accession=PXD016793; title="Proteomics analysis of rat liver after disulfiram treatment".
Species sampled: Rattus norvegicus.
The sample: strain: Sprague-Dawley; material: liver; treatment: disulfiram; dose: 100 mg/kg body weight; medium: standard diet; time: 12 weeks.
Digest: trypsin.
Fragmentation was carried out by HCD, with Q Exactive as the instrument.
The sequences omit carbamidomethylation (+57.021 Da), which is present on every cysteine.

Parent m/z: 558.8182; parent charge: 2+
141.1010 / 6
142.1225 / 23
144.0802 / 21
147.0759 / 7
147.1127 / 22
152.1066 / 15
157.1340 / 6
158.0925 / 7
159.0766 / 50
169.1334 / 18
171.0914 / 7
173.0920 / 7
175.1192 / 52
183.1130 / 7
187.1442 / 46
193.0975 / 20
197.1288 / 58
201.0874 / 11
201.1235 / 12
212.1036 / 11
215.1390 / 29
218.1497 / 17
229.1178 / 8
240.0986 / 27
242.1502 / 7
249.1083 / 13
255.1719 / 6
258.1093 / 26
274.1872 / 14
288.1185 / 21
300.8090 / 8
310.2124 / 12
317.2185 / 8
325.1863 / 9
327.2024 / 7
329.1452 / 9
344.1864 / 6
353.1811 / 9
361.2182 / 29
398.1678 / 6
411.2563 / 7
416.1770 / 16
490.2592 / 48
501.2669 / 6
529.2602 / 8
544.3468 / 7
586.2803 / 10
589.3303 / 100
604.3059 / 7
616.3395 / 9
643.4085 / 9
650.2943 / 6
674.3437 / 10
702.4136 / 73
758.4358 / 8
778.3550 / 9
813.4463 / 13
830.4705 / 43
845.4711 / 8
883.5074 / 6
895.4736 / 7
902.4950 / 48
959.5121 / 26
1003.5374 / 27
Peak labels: 147.11 y(1), 187.14 a(2), 197.13 b(2)-H2O, 201.12 y(2)-NH3, 215.14 b(2), 218.15 y(2), 317.22 y(3), 327.20 int(VNL), 329.15 int(DVN), 544.35 y(5), 643.41 y(6), 758.44 y(7), 845.47 y(8), 902.50 y(9), 1003.54 y(10)
Assignment: LTGSDVNLVAK, probability 99%
Elemental formula: C48H85N13O17
Calculated monoisotopic mass: 1115.6186 Da
Precursor mass error: +2.9 ppm
Backbone bonds with an ion: 9 of 10
From protein: Low-density lipoprotein receptor (Ldlr, P35952)
Taxon: Rattus norvegicus
Observed mass: 1115.622 Da
Probably co-isolated: SAEQIVESVR/2 at m/z 559.30, with 159.08 b(2), 175.12 y(1), 274.19 y(2), 288.12 b(3), 361.22 y(3), 416.18 b(4), 490.26 y(4), 529.26 b(5), 589.33 y(5), 702.41 y(6), 830.47 y(7), 959.51 y(8)